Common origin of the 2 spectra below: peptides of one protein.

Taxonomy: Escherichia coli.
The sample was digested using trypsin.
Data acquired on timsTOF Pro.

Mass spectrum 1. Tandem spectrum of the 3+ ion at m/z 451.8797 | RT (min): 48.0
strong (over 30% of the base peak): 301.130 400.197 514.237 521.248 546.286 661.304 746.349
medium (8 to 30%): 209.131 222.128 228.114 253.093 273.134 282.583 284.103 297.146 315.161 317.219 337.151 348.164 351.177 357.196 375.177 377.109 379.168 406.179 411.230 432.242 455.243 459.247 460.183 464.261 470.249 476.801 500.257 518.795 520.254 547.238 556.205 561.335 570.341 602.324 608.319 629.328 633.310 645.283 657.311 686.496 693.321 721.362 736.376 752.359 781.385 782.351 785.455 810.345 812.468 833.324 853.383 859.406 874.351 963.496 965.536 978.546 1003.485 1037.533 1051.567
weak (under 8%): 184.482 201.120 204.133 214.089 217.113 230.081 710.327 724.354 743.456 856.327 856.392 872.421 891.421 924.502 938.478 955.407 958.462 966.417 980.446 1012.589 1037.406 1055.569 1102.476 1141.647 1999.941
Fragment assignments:
mz,ion
204.133,y2+
273.134,a2+
301.130,b2+
317.219,y3+
351.177,HVN internal
377.109,M[Oxidation]GGD internal
400.197,b3+
432.242,y4+
514.237,b4+
546.286,y6+
633.310,a5+
661.304,b5+
693.321,y7+
1037.406,b9+
Ranked matches:
* YHVNFM[Oxidation]GGDLGK (almost certain)

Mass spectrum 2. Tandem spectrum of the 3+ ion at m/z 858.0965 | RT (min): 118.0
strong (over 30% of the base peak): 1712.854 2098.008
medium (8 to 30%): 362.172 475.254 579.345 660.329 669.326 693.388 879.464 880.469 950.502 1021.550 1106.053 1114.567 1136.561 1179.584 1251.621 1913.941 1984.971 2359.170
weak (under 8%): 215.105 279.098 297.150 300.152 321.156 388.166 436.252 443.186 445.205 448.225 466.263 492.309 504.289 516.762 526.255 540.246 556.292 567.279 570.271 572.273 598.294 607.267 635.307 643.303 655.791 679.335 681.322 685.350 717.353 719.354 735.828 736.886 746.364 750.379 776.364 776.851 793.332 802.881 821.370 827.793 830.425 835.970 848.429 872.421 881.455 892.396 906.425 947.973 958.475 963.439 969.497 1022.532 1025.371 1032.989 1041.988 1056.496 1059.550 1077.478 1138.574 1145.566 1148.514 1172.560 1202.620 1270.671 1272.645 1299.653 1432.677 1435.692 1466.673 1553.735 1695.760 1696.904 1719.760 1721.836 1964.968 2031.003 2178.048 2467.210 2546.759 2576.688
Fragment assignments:
mz,ion
215.105,b2+
362.172,b3+
475.254,b4+
492.309,y4+
572.273,b5-NH3+
579.345,y5+
643.303,b6-NH3+
660.329,b6+
693.388,y6+
717.353,b7+
776.364,b14++
802.881,b15-H2O++
830.425,b8+
879.464,y7+
880.469,y7+ M+1
947.973,y17-H2O++
950.502,y8+
1021.550,y9+
1106.053,y20++
1136.561,y10+
1179.584,y21++
2098.008,y19+
Ranked matches:
* DVFINAGIKGEEYDAAWNSFVVK (almost certain)

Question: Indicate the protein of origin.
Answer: Thiol:disulfide interchange protein DsbA (dsbA, P0AEG5).

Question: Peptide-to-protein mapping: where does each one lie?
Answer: YHVNFMGGDLGK (78-89), DVFINAGIKGEEYDAAWNSFVVK (129-151).

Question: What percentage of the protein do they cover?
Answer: 35/208 residues (17%).